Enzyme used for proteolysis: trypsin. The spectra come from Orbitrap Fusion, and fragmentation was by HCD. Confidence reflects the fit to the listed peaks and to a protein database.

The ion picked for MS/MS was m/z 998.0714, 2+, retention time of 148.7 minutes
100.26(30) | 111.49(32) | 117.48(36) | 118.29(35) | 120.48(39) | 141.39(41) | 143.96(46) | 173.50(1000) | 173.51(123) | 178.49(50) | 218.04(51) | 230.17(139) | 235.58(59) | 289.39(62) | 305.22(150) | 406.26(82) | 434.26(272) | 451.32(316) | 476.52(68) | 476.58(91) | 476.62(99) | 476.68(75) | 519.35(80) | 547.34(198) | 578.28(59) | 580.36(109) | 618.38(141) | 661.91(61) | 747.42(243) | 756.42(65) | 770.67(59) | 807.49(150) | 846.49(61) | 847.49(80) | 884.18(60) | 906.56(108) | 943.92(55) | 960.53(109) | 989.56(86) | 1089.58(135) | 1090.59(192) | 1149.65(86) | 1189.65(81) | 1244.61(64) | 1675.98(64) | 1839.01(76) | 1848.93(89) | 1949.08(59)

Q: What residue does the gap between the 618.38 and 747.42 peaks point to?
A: Spacing 129.04 -> glutamate (E), residue mass 129.04.

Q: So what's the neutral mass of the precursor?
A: M = (m/z − 1.00728) × 2 = 1994.128 Da.

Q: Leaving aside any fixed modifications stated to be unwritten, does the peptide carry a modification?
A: Yes, the peptide is modified: a TMTpro tag on the N-terminus and a TMTpro tag on K12.

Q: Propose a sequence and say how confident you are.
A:
1. [TMTpro]-EIAEVNEVNLEK[TMTpro] [99%]

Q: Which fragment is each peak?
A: 451.32 = y1 | 580.36 = y2 | 807.49 = y4 | 906.56 = y5 | 1149.65 = y7 | 434.26 = b1 | 547.34 = b2 | 618.38 = b3 | 747.42 = b4 | 846.49 = b5 | 960.53 = b6 | 1089.58 = b7 | 406.26 = a1 | 519.35 = a2 | 989.56 = parent-NH3²⁺ | 305.22 = cleaved tag

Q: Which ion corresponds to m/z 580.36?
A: Assignment for m/z 580.36: y2, i.e. the last 2 residues (EK), charge 1+.

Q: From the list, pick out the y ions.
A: y1, y2, y4, y5 and y7.

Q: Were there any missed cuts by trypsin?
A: None.

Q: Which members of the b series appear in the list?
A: b1, b2, b3, b4, b5, b6 and b7.